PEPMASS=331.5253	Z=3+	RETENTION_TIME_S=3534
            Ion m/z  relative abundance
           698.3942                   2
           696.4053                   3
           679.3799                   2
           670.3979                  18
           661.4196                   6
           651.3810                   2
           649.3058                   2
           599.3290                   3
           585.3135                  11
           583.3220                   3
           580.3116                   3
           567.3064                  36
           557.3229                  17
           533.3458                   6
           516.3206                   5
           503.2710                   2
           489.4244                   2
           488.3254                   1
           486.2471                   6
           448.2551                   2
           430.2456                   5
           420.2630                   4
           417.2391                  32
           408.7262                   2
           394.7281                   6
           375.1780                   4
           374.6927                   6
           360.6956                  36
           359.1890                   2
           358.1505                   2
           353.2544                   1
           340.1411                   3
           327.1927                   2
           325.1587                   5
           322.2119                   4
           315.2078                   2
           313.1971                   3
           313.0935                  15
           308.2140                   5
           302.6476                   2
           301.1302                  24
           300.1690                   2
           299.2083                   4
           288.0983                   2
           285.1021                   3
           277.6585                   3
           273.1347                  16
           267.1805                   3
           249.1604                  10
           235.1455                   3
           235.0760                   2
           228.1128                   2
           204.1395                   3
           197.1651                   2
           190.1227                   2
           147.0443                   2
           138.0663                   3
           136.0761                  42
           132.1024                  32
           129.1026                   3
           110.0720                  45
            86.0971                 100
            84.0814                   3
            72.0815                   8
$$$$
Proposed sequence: HYGKVYLL
Posterior probability: 0.99
Error: +5.0 ppm | Bonds covered: 6 of 7 | Taxon: Homo sapiens | Observed mass: 991.554 Da | Residues the ladder does not order: H1-Y2
Marked peaks: 86.0971: imm. L/I, 110.0720: imm. H, 136.0761: imm. Y, 567.3064: b(5)-H2O, 132.1024: y(1), 301.1302: b(2), 557.3229: a(5), 273.1347: a(2), 585.3135: b(5), 72.0815: imm. V, 486.2471: b(4), 374.6927: b(6)++, 84.0814: imm. K-NH3, 340.1411: b(3)-H2O, 358.1505: b(3), 448.2551: int YGKV

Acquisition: Origin (species): Homo sapiens. The sample: extract: MHC class I immunoprecipitated peptides. The peptides were analyzed without enzymatic digestion. Acquisition was done on orbitrap.